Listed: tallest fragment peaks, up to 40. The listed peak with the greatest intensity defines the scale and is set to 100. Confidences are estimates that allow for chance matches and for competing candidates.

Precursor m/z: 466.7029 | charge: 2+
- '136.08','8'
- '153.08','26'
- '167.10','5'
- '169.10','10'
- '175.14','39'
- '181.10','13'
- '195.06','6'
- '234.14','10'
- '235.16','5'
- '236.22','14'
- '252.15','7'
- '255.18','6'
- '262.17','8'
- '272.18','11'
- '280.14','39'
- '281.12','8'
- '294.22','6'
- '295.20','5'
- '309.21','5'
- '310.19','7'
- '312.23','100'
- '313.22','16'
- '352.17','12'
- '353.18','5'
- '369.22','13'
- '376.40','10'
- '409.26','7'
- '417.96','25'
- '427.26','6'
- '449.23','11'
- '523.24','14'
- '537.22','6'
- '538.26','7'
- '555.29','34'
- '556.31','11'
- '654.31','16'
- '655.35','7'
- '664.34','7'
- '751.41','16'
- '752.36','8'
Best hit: T(+79.97)PVQDHR
Certainty: 99%
Modified residues: phosphorylation on T1
Precursor mass error: -0.1 ppm
Intensity explained: 64%
Bonds covered: 6 of 6
Protein: Microtubule-associated protein 1B (Map1b, P14873)
Protein positions: 1629-1635
Precursor neutral mass: 931.391 Da
Marked peaks: 175.14 y1, 181.10 b2-H3PO4, 280.14 b3-H3PO4, 294.22 y2-H2O, 312.23 y2, 376.40 y6^2, 409.26 y3-H2O, 417.96 parent-H3PO4^2, 427.26 y3, 523.24 b5-H3PO4, 537.22 y4-H2O, 538.26 y4-NH3, 555.29 y4, 556.31 y4 M+1, 654.31 y5, 655.35 y5 M+1, 751.41 y6, 752.36 y6 M+1

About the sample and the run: The sample is from Mus musculus. Measurements were performed with Orbitrap Fusion Lumos as the instrument. Low-resolution MS/MS; allow 0.5 m/z on fragment masses.